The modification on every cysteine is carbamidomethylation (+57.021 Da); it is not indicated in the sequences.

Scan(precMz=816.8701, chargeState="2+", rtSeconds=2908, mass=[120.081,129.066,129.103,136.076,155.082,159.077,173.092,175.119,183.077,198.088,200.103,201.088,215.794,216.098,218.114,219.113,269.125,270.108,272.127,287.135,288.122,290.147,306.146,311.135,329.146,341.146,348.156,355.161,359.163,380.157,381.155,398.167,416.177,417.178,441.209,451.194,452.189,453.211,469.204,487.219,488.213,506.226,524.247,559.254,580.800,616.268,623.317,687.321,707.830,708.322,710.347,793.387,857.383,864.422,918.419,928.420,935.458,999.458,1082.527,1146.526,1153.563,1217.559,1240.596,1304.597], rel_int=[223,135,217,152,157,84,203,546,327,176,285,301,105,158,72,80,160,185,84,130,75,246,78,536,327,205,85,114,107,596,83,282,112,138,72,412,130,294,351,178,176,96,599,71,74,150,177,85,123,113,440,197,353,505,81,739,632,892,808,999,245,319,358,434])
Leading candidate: EAQSAFAAM(ox)SVAYDR
Posterior probability: 0.99
PTMs: oxidation on M9; Calculated monoisotopic mass: 1631.7250 Da; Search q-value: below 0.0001; Protein match: Uncharacterized protein (Esi_0144_0067, D7FKJ3); Observed mass: 1631.726 Da; Order taken from the database: E1-A2
What each peak is: y1 (175.119), y2 (290.147), y3 (453.211), y4 (524.247), y5 (623.317), y6 (710.347), y7 (857.383), y8 (928.420), y9 (999.458), y10 (1146.526), y11 (1217.559), y12 (1304.597), b2 (201.088), b3 (329.146), b4 (416.177), b5 (487.219), y7-CH4SO (793.387), y8-CH4SO (864.422), y9-CH4SO (935.458), y10-CH4SO (1082.527), y11-CH4SO (1153.563), y12-CH4SO (1240.596), y13-H2O^2+ (707.830), y13-NH3^2+ (708.322), b2-H2O (183.077), b3-H2O (311.135), b4-H2O (398.167), b5-H2O (469.204), b6-H2O (616.268), a2 (173.092), SA internal (159.077), QS-H2O internal (198.088), AQ internal (200.103), QS internal (216.098), AF internal (219.113), AQS-H2O internal (269.125), AQS internal (287.135), SAF internal (306.146), imm(F) (120.081), imm(Y) (136.076)

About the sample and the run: Taxonomy: Ectocarpus siliculosus. Sample details: strain: Ec32; material: histones from isolated nuclei; extract: acid-extracted histones, SDS-PAGE gel band, protease digest. Digestion of the proteins employed trypsin. Recorded with HCD fragmentation (instrument: Q Exactive HF-X).